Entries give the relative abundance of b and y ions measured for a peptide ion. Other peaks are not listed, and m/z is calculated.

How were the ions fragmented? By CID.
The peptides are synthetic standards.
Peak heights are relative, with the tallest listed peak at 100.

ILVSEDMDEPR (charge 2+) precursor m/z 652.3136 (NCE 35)
227.175 29.7 [b_2]
272.172 26.6 [y_2]
324.145 0.1 [y_5++]
326.244 11.7 [b_3]
381.658 0.1 [y_6++]
401.214 14.7 [y_3]
413.276 4.1 [b_4]
446.179 0.6 [y_7++]
489.695 1.0 [y_8++]
516.241 13.5 [y_4]
539.229 39.6 [y_9++]
542.318 7.5 [b_5]
595.772 6.7 [y_10++]
647.282 3.1 [y_5]
657.345 0.7 [b_6]
762.309 35.1 [y_6]
788.386 5.2 [b_7]
891.351 23.7 [y_7]
903.413 11.9 [b_8]
978.383 96.5 [y_8]
1032.455 17.4 [b_9]
1077.452 100.0 [y_9]
1129.508 0.6 [b_10]
1190.536 2.8 [y_10]

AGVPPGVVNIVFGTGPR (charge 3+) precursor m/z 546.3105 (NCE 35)
165.100 1.0 [y_3++]
175.119 2.2 [y_1]
228.134 14.9 [b_3]
244.135 0.7 [y_5++]
272.172 3.3 [y_2]
317.669 6.8 [y_6++]
325.187 2.9 [b_4]
329.193 13.0 [y_3]
367.203 3.8 [y_7++]
422.240 2.1 [b_5]
430.241 7.7 [y_4]
479.261 4.8 [b_6]
480.767 3.7 [y_9++]
487.262 24.6 [y_5]
530.301 25.9 [y_10++]
578.330 11.3 [b_7]
608.346 1.2 [y_12++]
634.331 49.1 [y_6]
656.872 7.4 [y_13++]
677.398 9.5 [b_8]
705.399 100.0 [y_14++]
733.399 13.6 [y_7]
783.444 1.1 [y_16++]
791.441 5.3 [b_9]
846.483 1.7 [y_8]
904.525 14.4 [b_10]
960.526 0.6 [y_9]
1003.594 8.2 [b_11]
1059.595 0.1 [y_10]
1150.662 0.3 [b_12]
1207.683 0.2 [b_13]
1365.753 0.1 [b_15]

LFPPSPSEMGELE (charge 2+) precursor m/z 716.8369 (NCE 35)
261.145 32.9 [y_2]
261.160 32.9 [b_2]
358.213 7.6 [b_3]
390.187 10.6 [y_3]
447.209 16.3 [y_4]
455.265 12.9 [b_4]
542.297 62.7 [b_5]
578.249 43.7 [y_5]
639.350 6.6 [b_6]
707.292 100.0 [y_6]
726.382 9.9 [b_7]
794.324 4.1 [y_7]
855.425 32.1 [b_8]
891.376 93.2 [y_8]
978.408 10.4 [y_9]
986.465 32.5 [b_9]
1043.487 7.4 [b_10]
1075.461 6.4 [y_10]
1172.514 81.2 [y_11]
1172.529 81.2 [b_11]
1285.613 40.6 [b_12]
1319.582 1.1 [y_12]

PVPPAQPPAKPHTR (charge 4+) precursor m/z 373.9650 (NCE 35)
138.413 0.1 [y_3+++]
138.587 0.1 [y_2++]
170.764 0.3 [y_4+++]
175.119 1.0 [y_1]
197.128 8.4 [b_2]
207.116 0.3 [y_3++]
213.463 0.2 [y_5+++]
237.142 0.2 [y_6+++]
255.643 0.3 [y_4++]
276.167 0.4 [y_2]
294.181 1.5 [b_3]
301.843 29.9 [y_8+++]
319.690 0.7 [y_5++]
344.530 3.0 [y_9+++]
355.209 1.1 [y_6++]
368.209 1.4 [y_10+++]
391.234 4.2 [b_4]
400.560 1.3 [y_11+++]
403.735 17.9 [y_7++]
413.226 0.5 [y_3]
432.911 100.0 [y_12+++]
452.262 92.1 [y_8++]
462.271 20.3 [b_5]
465.933 6.4 [y_13+++]
492.287 0.4 [b_10++]
510.278 1.0 [y_4]
516.291 0.7 [y_9++]
551.809 0.1 [y_10++]
590.330 7.8 [b_6]
600.336 0.6 [y_11++]
609.343 0.1 [b_12++]
638.373 0.1 [y_5]
687.382 0.1 [b_7]
698.396 0.1 [y_13++]
709.410 0.1 [y_6]

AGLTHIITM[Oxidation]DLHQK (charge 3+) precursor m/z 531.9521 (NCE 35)
206.619 0.9 [y_3++]
242.150 4.5 [b_3]
263.161 11.2 [y_4++]
275.171 10.4 [y_2]
297.174 2.0 [b_6++]
320.674 2.6 [y_5++]
343.198 4.7 [b_4]
353.716 2.3 [b_7++]
394.192 10.7 [y_6++]
404.240 5.8 [b_8++]
412.230 24.5 [y_3]
477.758 4.7 [b_9++]
480.257 7.3 [b_5]
501.258 9.8 [y_8++]
525.314 8.9 [y_4]
535.271 2.4 [b_10++]
557.800 10.5 [y_9++]
591.813 0.9 [b_11++]
593.341 16.8 [b_6]
626.329 32.2 [y_10++]
640.341 21.8 [y_5]
660.342 36.0 [b_12++]
676.853 100.0 [y_11++]
706.425 23.0 [b_7]
724.372 30.9 [b_13++]
733.395 63.5 [y_12++]
761.906 54.9 [y_13++]
787.377 10.9 [y_6]
807.472 6.5 [b_8]
888.424 14.1 [y_7]
954.508 1.0 [b_9]
1001.508 7.3 [y_8]
1069.535 6.3 [b_10]
1114.593 2.6 [y_9]
1182.619 4.0 [b_11]
1251.651 0.1 [y_10]
1319.678 0.3 [b_12]

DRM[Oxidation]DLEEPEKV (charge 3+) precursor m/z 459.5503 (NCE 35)
188.116 0.3 [y_3++]
210.089 0.4 [b_3++]
236.642 43.0 [y_4++]
246.181 9.1 [y_2]
267.602 2.7 [b_4++]
272.135 2.1 [b_2]
301.163 10.5 [y_5++]
324.145 26.0 [b_5++]
365.685 19.1 [y_6++]
375.224 5.5 [y_3]
388.666 77.4 [b_6++]
419.171 2.3 [b_3]
453.187 41.2 [b_7++]
472.277 100.0 [y_4]
534.198 15.0 [b_4]
553.258 1.6 [y_9++]
566.235 9.1 [b_9++]
601.319 42.9 [y_5]
630.282 45.9 [b_10++]
647.282 30.4 [b_5]
730.362 25.9 [y_6]
776.324 23.1 [b_6]
843.446 0.1 [y_7]
905.367 17.3 [b_7]
1002.420 0.1 [b_8]
1131.462 1.0 [b_9]

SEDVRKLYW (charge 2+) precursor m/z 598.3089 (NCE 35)
205.097 20.6 [y_1]
217.082 16.0 [b_2]
294.143 0.3 [b_5++]
305.173 0.2 [y_4++]
332.109 23.9 [b_3]
358.190 0.4 [b_6++]
368.160 54.9 [y_2]
383.224 0.8 [y_5++]
414.732 10.6 [b_7++]
431.177 5.1 [b_4]
432.758 100.0 [y_6++]
481.245 5.0 [y_3]
490.272 77.7 [y_7++]
496.264 78.0 [b_8++]
554.793 8.5 [y_8++]
587.278 12.9 [b_5]
609.340 6.2 [y_4]
715.373 26.2 [b_6]
765.441 13.2 [y_5]
828.457 62.7 [b_7]
864.509 19.6 [y_6]
979.536 17.3 [y_7]
991.521 37.3 [b_8]
1108.579 0.2 [y_8]

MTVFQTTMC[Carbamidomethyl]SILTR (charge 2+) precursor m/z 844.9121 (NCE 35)
276.167 71.2 [y_2]
332.164 11.7 [b_3]
389.251 81.2 [y_3]
440.723 0.5 [y_7++]
479.232 10.0 [b_4]
491.246 2.7 [y_8++]
502.335 20.8 [y_4]
589.367 52.2 [y_5]
605.800 11.7 [y_10++]
607.291 17.6 [b_5]
679.334 34.0 [y_11++]
708.339 28.4 [b_6]
728.868 17.8 [y_12++]
749.397 93.1 [y_6]
779.392 8.8 [y_13++]
809.386 17.7 [b_7]
880.438 47.8 [y_7]
940.427 14.9 [b_8]
981.486 69.2 [y_8]
1082.533 100.0 [y_9]
1100.457 9.1 [b_9]
1187.489 7.5 [b_10]
1210.592 55.2 [y_10]
1300.573 18.0 [b_11]
1357.660 33.2 [y_11]
1413.657 13.5 [b_12]
1456.729 3.5 [y_12]
1514.705 8.3 [b_13]

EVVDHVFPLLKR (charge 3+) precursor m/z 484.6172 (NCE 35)
152.111 0.5 [y_2++]
175.119 8.6 [y_1]
208.653 3.7 [y_3++]
229.118 6.3 [b_2]
265.195 0.5 [y_4++]
303.214 11.0 [y_2]
313.721 63.5 [y_5++]
328.187 1.3 [b_3]
340.174 1.4 [b_6++]
387.255 30.5 [y_6++]
413.708 2.2 [b_7++]
416.298 27.2 [y_3]
436.789 19.1 [y_7++]
443.214 3.4 [b_4]
462.235 7.0 [b_8++]
505.319 39.3 [y_8++]
529.382 11.4 [y_4]
562.832 45.8 [y_9++]
575.319 0.8 [b_10++]
580.273 2.6 [b_5]
612.367 100.0 [y_10++]
626.435 45.2 [y_5]
639.366 5.5 [b_11++]
679.341 1.8 [b_6]
773.503 3.5 [y_6]
826.409 2.7 [b_7]
872.572 0.5 [y_7]
1036.546 0.4 [b_9]
1149.630 0.1 [b_10]